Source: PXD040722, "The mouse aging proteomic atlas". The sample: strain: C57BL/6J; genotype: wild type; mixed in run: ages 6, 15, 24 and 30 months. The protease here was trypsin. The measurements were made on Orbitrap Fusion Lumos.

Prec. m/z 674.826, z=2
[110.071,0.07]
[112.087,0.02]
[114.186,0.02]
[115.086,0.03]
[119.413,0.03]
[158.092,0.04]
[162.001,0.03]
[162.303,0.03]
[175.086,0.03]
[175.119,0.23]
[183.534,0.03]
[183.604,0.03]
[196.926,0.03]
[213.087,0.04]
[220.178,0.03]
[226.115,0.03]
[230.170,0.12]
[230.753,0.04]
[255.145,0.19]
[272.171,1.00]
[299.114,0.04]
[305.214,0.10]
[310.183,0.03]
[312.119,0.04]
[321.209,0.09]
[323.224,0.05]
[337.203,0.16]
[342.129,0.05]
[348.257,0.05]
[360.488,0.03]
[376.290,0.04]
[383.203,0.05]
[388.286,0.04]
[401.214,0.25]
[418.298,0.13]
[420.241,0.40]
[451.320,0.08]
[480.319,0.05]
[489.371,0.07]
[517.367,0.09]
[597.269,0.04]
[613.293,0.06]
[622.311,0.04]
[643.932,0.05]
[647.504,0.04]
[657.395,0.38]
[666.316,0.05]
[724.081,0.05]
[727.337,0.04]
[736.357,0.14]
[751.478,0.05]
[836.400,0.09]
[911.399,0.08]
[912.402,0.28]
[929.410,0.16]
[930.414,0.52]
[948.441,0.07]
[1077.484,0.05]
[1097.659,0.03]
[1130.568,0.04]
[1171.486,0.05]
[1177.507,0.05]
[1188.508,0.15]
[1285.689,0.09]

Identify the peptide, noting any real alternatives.
(tmtpro)-DW(ox)NPDEPR
P(correct): 90%
Alternative assignments: nothing close

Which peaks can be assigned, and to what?
ion	m/z
y1 +R	175.119
y2 +P	272.171
y3 +E	401.214
y5 +PD	613.293
y6 +N	727.337
y7 +W(ox)	929.410
b1 +(tmtpro)-D	420.241
b2 +W(ox)	622.311
b3 +N	736.357
b5 +PD	948.441
b6 +E	1077.484
y1-NH3	158.092
y2-NH3	255.145
y3-H2O	383.203
y7-H2O	911.399
prec-NH3^2	666.316
internal-PD	213.087
internal-PDE	342.129
Imm-R-NH3	112.087
whole tag	305.214

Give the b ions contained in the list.
b1, b2, b3, b5 and b6.